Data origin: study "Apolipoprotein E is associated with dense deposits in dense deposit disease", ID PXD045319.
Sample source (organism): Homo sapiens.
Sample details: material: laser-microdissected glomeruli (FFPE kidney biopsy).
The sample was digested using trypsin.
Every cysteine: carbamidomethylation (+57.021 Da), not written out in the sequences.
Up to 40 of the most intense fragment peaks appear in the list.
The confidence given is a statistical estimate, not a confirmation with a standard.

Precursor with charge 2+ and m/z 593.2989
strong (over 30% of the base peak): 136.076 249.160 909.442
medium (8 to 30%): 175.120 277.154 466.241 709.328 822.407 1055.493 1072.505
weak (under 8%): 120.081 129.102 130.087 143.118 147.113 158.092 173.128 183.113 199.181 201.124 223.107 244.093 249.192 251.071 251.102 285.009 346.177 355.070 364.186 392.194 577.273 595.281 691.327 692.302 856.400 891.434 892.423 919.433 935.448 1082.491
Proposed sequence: IYSLNEGYAR
How sure: secure, 99%
Calculated monoisotopic mass: 1184.5826 Da | Matched intensity: 90% | Bond coverage: 7 of 9 | Protein: Fructose-1,6-bisphosphatase 1 (FBP1, P09467) | Position in protein: 209-218 | Protein's organism: Homo sapiens | Neutral mass: 1184.583 Da
Interpreted peaks: 175.120 = y1; 466.241 = y4; 595.281 = y5; 709.328 = y6; 822.407 = y7; 909.442 = y8; 1072.505 = y9; 277.154 = b2; 364.186 = b3; 158.092 = y1-NH3; 392.194 = y3-NH3; 577.273 = y5-H2O; 692.302 = y6-NH3; 891.434 = y8-H2O; 892.423 = y8-NH3; 1055.493 = y9-NH3; 346.177 = b3-H2O; 249.160 = a2; 173.128 = SL-CO internal; 183.113 = SL-H2O internal; 201.124 = SL internal; 223.107 = YS-CO internal; 244.093 = NE internal; 251.102 = YS internal; 136.076 = immonium Y